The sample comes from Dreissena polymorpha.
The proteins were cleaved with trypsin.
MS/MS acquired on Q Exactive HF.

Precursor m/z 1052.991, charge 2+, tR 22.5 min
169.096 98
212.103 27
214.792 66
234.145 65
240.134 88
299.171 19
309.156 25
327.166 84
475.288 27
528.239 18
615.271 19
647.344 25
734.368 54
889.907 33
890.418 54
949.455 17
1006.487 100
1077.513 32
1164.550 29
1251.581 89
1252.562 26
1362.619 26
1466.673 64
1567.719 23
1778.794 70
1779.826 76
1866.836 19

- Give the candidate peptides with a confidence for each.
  {"PAASPNTSQSSAGSQSGDQLSK": "very strong, 99%"}

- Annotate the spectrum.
  234.145 = y2+, 475.288 = y4+, 734.368 = y7+, 949.455 = y9+, 1006.487 = y10+, 1077.513 = y11+, 1164.550 = y12+, 1251.581 = y13+, 1466.673 = y15+, 1567.719 = y16+, 889.907 = y18++, 169.096 = b2+, 240.134 = b3+, 327.166 = b4+, 1362.619 = y14-NH3+, 309.156 = b4-H2O+, 299.171 = a4+, 212.103 = int PN, 528.239 = int PNTSQ, 615.271 = int PNTSQS